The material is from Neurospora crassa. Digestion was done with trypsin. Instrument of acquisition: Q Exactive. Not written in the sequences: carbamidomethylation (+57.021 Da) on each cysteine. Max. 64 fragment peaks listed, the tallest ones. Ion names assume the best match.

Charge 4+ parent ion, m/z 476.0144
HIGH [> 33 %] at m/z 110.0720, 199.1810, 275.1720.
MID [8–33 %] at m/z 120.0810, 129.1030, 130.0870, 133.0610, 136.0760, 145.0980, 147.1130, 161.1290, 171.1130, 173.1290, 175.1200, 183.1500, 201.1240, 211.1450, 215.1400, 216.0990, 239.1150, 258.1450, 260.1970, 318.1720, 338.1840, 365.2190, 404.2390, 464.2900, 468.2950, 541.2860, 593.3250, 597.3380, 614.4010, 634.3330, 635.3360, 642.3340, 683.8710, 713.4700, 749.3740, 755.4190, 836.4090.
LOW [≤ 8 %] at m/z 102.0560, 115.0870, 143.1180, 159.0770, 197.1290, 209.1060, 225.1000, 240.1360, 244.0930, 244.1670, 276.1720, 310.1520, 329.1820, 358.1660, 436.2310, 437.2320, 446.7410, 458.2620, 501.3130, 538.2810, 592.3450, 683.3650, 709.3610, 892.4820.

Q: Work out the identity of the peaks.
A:
175.1200: y1 +R
276.1720: y2 +T
541.2860: y4 +HQ
642.3340: y5 +T
755.4190: y6 +L
892.4820: y7 +H
446.7410: y7 2+
683.3650: y12 2+
404.2390: b8 2+
199.1810: a2
310.1520: int. TAH
110.0720: imm(H)
683.8710: y12 2+ iso1

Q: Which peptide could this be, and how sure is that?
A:
* LITAHSALTTHLTHQTR - 98%

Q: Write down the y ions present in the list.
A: y1, y2, y4, y5, y6, y7 and y12.